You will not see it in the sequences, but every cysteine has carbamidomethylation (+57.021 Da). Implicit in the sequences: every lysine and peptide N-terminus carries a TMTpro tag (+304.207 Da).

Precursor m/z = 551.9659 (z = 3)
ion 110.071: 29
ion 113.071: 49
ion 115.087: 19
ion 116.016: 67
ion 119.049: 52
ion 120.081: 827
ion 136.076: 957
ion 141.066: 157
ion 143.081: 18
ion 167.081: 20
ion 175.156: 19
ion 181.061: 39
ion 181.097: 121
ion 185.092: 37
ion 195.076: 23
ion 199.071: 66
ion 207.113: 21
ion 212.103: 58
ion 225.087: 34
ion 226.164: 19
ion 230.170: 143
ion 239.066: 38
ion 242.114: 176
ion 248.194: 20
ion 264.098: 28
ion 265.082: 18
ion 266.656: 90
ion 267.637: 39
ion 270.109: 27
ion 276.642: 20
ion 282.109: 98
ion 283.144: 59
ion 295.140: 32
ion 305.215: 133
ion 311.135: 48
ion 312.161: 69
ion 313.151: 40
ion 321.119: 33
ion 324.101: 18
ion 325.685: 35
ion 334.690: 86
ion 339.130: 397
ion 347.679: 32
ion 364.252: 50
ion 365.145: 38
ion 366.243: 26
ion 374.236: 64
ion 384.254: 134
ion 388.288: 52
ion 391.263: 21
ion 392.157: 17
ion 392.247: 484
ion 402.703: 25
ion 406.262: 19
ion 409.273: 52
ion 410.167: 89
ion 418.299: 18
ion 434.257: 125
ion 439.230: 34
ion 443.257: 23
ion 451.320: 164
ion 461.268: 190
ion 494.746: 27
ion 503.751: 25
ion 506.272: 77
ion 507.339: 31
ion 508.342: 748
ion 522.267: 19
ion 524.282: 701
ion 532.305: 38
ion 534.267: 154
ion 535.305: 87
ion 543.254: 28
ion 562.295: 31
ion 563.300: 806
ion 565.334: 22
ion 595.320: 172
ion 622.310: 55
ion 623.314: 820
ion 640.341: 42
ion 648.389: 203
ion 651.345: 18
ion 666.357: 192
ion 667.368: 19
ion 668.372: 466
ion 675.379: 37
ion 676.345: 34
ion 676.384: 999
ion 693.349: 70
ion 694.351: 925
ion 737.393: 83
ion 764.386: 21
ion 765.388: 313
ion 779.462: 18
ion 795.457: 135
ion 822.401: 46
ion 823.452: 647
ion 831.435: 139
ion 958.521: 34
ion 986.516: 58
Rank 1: EEIFYCGK
Reliability: 99%
Calculated monoisotopic mass: 1652.8729 Da; Bonds covered: 7 of 7; From protein: Aldo-keto reductase family 1 member D1 (Akr1d1, Q8VCX1); Location: 79-86; Taxon: Mus musculus; Observed mass: 1652.876 Da
Ions assigned: 120.08 = imm F, 136.08 = imm Y, 226.16 = y1^2, 305.22 = cleaved tag, 324.10 = internal YC, 334.69 = y3^2, 406.26 = a1, 434.26 = b1, 451.32 = y1, 508.34 = y2, 535.31 = a2, 563.30 = b2, 648.39 = a3, 651.35 = y3-NH3, 668.37 = y3, 676.38 = b3, 795.46 = a4, 823.45 = b4, 831.44 = y4, 958.52 = a5, 986.52 = b5

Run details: Species listed for the study: Acyrthosiphon pisum and Mus musculus. Conditions of this sample: material: tissue membrane protein fraction (pooled TMT mix of six tissues); tmt channels: kidney, heart, brain, liver, brown adipose tissue, white adipose tissue (2 replicates each), tissue mixture; extract: SDC-ACE enriched de-palmitoylated peptides; method: TMTpro labelling, high pH RP fractionation, Orbitrap Exploris 480, HCD; fraction: high pH fraction 05. Cleavage enzyme: trypsin. Peptides were fragmented with HCD.